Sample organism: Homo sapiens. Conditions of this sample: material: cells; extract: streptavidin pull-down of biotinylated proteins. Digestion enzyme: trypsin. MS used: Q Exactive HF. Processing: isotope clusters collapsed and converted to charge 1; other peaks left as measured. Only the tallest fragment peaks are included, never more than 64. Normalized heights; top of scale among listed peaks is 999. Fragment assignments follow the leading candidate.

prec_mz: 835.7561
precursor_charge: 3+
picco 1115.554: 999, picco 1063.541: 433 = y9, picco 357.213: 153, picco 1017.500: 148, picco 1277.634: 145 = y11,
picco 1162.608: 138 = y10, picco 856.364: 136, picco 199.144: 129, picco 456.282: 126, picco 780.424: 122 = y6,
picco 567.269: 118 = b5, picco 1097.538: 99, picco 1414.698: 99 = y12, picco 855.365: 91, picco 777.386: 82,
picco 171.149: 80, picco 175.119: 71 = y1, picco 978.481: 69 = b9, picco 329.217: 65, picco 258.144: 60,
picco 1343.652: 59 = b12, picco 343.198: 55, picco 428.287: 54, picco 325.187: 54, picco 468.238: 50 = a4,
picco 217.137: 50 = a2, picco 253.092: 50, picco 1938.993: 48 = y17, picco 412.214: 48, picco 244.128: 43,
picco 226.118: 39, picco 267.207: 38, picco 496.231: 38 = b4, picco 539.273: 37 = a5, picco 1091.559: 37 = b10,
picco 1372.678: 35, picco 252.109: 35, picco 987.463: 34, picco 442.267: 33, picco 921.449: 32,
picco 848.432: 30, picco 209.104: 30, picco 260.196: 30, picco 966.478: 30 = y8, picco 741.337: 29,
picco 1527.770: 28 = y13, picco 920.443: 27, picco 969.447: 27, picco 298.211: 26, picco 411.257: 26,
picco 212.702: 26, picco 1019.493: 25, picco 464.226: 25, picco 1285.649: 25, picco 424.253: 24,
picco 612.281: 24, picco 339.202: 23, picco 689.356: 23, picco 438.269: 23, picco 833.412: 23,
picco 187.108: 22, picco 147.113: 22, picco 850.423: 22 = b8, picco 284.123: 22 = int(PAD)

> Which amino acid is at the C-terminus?
It is arginine (R).

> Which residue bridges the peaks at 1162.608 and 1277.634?
The difference is 115.026, which corresponds to aspartate (D), residue mass 115.027.

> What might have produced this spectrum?
MLNHAPSVQIHDVPADLLTYDR
Confidence in the match: 0.99